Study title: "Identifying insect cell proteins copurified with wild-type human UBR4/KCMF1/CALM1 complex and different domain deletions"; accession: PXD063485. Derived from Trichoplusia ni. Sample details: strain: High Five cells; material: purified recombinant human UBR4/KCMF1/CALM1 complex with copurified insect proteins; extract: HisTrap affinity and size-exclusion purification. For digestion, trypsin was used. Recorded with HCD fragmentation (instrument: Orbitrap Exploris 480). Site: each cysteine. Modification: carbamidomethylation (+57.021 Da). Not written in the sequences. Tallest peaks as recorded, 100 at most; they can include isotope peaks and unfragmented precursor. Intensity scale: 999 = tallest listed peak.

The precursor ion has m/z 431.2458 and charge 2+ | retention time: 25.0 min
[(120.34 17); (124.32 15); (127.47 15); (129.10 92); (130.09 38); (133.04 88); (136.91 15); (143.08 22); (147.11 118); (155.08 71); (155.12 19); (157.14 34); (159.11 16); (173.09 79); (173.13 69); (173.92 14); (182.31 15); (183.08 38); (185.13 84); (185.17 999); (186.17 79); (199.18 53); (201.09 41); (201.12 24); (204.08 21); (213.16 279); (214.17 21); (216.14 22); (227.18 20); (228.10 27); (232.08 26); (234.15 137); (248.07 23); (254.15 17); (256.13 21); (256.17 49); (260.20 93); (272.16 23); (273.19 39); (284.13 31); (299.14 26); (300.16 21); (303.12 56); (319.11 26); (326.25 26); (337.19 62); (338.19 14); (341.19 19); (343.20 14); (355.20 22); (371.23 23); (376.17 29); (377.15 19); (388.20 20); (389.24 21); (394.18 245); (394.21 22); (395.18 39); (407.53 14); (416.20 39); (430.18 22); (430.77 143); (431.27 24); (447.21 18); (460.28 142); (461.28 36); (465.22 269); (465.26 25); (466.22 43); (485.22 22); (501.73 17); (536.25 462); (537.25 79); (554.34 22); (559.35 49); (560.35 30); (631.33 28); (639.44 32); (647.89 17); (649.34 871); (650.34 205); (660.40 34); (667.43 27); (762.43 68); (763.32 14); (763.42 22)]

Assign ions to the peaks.
y1 +K at 147.11; y2 +S at 234.15; y3 +C at 394.18; y4 +A at 465.22; y5 +A at 536.25; y6 +L at 649.34; y7 +I at 762.43; b2 +VI at 213.16; b3 +L at 326.25; y1-H2O at 129.10; y1-NH3 at 130.09; y2-H2O at 216.14; y3-H2O at 376.17; y3-NH3 at 377.15; y4-H2O at 447.21; y6-H2O at 631.33; a2 at 185.17; AA internal at 143.08; LA-CO internal at 157.14; LA internal at 185.13; IL-CO internal at 199.18; AC-CO internal at 204.08; IL internal at 227.18; AC internal at 232.08; CS internal at 248.07; LAA internal at 256.17; AAC internal at 303.12; ACS internal at 319.11; LAAC internal at 416.20; C(cam) immonium at 133.04; a2 iso1 at 186.17; b2 iso1 at 214.17; y3 iso1 at 395.18; y4 iso1 at 466.22; y5 iso1 at 537.25; y6 iso1 at 650.34

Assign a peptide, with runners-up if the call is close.
VILAACSK, probability 99%